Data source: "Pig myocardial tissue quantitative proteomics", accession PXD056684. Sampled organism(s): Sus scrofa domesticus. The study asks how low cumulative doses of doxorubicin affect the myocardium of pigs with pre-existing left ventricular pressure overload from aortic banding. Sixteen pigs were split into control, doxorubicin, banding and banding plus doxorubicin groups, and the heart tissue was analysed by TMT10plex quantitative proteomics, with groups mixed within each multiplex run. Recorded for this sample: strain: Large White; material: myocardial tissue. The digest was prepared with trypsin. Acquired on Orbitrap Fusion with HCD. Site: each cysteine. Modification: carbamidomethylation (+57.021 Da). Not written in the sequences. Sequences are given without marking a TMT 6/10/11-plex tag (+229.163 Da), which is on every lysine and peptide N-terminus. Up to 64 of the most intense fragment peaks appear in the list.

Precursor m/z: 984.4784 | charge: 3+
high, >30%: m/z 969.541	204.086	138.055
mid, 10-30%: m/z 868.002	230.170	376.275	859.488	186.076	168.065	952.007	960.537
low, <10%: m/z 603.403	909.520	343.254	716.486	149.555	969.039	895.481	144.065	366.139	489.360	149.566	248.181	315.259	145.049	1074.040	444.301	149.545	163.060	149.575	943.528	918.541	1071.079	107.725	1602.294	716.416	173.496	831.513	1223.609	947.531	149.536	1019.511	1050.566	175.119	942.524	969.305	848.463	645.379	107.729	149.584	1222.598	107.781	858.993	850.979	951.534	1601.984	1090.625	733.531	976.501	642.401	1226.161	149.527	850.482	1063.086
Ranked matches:
1. ITSN(HexNAc2Hex5)ATSDLNIK, 90%
Mods: an N-glycan of composition HexNAc2Hex5 on N4
Molecular formula: C115[13C]8H209N19[15N]2O60
Theoretical neutral mass: 2950.4158 Da
Mass error: -0.8 ppm
Explained intensity: 71%
Observed mass: 2950.413 Da
Ions assigned:
* 969.541 = Y1++
* 204.086 = HexNAc
* 138.055 = HexNAc fragment
* 868.002 = Y0++
* 230.170 = cleaved tag
* 376.275 = y1
* 186.076 = HexNAc-H2O
* 168.065 = HexNAc-2H2O
* 603.403 = y3
* 343.254 = b1
* 716.486 = y4
* 144.065 = HexNAc fragment
* 366.139 = HexHexNAc
* 489.360 = y2
* 315.259 = a1
* 444.301 = b2
* 918.541 = y6
* 1071.079 = Y2++
* 716.416 = b5
* 831.513 = y5
* 1019.511 = b8
* 645.379 = b4
* 1090.625 = y8